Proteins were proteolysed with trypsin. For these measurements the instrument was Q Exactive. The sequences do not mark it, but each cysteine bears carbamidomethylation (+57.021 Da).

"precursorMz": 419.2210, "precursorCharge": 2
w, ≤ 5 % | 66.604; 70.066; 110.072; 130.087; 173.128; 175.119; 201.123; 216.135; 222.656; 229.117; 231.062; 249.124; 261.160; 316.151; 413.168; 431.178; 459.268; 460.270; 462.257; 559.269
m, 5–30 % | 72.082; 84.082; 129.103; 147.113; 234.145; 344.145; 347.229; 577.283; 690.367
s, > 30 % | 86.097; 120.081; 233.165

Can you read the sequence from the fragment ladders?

Neutral precursor mass: 836.427 Da, from m/z 419.2210 at charge 2+.

y series from the C-terminal end, starting value H2O + H+ (19.018):
y1 147.113: +128.095 = K
y2 234.145: +87.032 = S
y3 347.229: +113.084 = L/I
y4 462.257: +115.028 = D
y5 577.283: +115.026 = D
y6 690.367: +113.084 = L/I
Gap from the last y ion to MH+: 147.07 = F

The sequence assigned to this spectrum is FIDDLSK, and its computed mass is 836.428 Da. The mass differences alone cannot distinguish L from I.

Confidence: firm, 99%
Peak labels: y1+ = 147.113, y2+ = 234.145, y3+ = 347.229, y4+ = 462.257, y5+ = 577.283, y6+ = 690.367, b2+ = 261.160, y1-H2O+ = 129.103, y1-NH3+ = 130.087, y2-H2O+ = 216.135, y5-H2O+ = 559.269, a2+ = 233.165, int LS-CO = 173.128, int LS = 201.123, int ID = 229.117, int DD = 231.062, int DLS = 316.151, int IDD = 344.145, int DDLS = 431.178, Imm-K-NH3 = 84.082, Imm-L/I = 86.097, Imm-F = 120.081